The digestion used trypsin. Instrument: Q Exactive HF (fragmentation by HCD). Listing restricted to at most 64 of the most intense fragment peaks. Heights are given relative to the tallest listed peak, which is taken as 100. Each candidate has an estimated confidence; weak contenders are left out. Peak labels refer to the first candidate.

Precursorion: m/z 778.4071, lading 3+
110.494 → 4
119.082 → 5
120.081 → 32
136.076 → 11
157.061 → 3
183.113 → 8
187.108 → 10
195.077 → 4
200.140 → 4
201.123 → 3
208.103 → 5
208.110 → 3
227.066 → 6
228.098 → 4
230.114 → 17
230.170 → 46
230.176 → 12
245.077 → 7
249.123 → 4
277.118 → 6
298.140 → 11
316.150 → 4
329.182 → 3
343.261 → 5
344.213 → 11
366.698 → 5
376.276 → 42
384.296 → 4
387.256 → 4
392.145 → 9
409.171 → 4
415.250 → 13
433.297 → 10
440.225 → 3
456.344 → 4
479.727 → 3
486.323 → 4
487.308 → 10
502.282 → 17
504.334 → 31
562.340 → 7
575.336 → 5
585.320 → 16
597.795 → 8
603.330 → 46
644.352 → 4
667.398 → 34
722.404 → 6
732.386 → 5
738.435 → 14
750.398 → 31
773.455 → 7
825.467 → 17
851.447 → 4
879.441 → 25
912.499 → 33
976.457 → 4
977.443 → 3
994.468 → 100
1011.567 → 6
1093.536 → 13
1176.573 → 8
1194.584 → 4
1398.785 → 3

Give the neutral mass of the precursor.
Neutral mass = 3 × (m/z − 1.00728) = 2332.199 Da.

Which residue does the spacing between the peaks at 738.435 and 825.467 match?
With a residue mass of 87.032, serine (S) matches the gap of 87.032.

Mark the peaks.
imm. F (120.081); imm. Y (136.076); VT-H2O internal (183.113); VS internal (187.108); VT internal (201.123); ED-H2O internal (227.066); TQ internal (230.114); tag ion (230.170); ED internal (245.077); TF internal (249.123); FE internal (277.118); DVT-H2O internal (298.140); DVT internal (316.150); VTQ internal (329.182); b1 (344.213); y1 (376.276); a2 (387.256); FED internal (392.145); SSAY internal (409.171); b2 (415.250); y2-H2O (486.323); y2-NH3 (487.308); b3 (502.282); y2 (504.334); a4 (575.336); b4-H2O (585.320); b4 (603.330); y3 (667.398); a5 (722.404); b5-H2O (732.386); y4 (738.435); b5 (750.398); y5 (825.467); a6 (851.447); b6 (879.441); y6 (912.499); b7-H2O (976.457); b7-NH3 (977.443); b7 (994.468); y7 (1011.567); b8 (1093.536); b9-H2O (1176.573); b9 (1194.584)

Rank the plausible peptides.
[+229.1629]-NASTFEDVTQVSSAYQK[+229.1629], 99%

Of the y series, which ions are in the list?
y1, y2, y3, y4, y5, y6 and y7.

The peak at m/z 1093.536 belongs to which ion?
The peak at m/z 1093.536 comes from b8, that is, the first 8 residues (NASTFEDV), charge 1+.

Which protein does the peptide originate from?
Src substrate cortactin (CTTN, Q14247), residues 320 to 336.

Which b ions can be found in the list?
b1, b2, b3, b4, b5, b6, b7, b8 and b9.